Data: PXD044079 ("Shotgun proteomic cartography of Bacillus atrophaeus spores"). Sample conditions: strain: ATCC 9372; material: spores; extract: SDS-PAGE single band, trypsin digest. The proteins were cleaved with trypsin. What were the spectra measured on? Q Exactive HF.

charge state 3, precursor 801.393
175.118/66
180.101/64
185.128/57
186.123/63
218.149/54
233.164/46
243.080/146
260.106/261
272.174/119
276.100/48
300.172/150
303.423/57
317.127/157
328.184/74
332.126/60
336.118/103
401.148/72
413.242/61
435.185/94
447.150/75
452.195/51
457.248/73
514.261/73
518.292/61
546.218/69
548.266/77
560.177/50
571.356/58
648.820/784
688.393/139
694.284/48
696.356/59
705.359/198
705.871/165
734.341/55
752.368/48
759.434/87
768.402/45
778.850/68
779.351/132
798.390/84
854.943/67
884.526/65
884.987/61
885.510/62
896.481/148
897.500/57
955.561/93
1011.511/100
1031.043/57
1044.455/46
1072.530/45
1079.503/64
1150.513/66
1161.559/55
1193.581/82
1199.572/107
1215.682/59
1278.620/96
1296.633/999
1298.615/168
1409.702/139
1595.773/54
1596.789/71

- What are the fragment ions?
  218.149: y2, 518.292: y5, 688.393: y7, 759.434: y8, 896.481: y9, 1011.511: y10, 1199.572: y12, 1296.633: y13, 648.820: y13^2, 1409.702: y14, 705.359: y14^2, 1595.773: y15, 798.390: y15^2, 854.943: y16^2, 260.106: b2, 317.127: b3, 694.284: b6, 1278.620: y13-H2O, 696.356: y14-H2O^2, 243.080: b2-NH3, 185.128: internal IA, 272.174: internal LW-CO, 300.172: internal LW, 328.184: internal DVL, 336.118: internal GYD, 401.148: internal PGMD, 435.185: internal GYDV, 514.261: internal DVLW, 1596.789: y15 isotope

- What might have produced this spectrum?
  MQGYDVLWLPGMDHAGIATQAK
Certainty: 99%